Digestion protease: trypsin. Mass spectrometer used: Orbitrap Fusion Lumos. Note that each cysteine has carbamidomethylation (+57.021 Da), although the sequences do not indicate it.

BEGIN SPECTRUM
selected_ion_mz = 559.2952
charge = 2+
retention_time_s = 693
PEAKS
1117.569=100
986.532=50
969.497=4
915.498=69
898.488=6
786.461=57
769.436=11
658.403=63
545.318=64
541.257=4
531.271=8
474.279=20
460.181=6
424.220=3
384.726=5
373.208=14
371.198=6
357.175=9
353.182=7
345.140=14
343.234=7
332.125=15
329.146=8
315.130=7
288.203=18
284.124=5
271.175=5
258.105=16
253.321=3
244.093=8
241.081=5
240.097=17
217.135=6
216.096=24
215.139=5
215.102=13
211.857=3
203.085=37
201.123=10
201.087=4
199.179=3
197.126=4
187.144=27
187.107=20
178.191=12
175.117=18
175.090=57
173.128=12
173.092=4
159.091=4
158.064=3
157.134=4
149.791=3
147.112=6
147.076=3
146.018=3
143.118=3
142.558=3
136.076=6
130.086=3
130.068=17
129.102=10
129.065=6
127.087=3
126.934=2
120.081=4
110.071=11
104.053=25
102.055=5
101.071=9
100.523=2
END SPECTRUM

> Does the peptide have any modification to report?
No, nothing to report.

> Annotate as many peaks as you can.
101.071 -> imm(Q) | 102.055 -> imm(E) | 104.053 -> imm(M) | 159.091 -> imm(W) | 173.092 -> internal AE-CO | 175.090 -> a2 | 175.117 -> y1 | 201.087 -> internal AE | 203.085 -> b2 | 240.097 -> internal EQ-H2O | 258.105 -> internal EQ | 271.175 -> y2-NH3 | 288.203 -> y2 | 329.146 -> internal AEQ | 332.125 -> b3 | 460.181 -> b4 | 474.279 -> y3 | 545.318 -> y4 | 658.403 -> y5 | 769.436 -> y6-NH3 | 786.461 -> y6 | 898.488 -> y7-NH3 | 915.498 -> y7 | 969.497 -> y8-NH3 | 986.532 -> y8 | 1117.569 -> precursor

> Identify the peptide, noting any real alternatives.
- MAEQLAWLR	near certain

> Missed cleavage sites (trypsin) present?
Missed sites: 0.

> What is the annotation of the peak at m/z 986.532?
m/z 986.532 represents y8, namely the last 8 residues (AEQLAWLR), charge 1+.

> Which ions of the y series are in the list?
y1, y2, y3, y4, y5, y6, y7 and y8.

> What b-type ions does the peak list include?
b2, b3 and b4.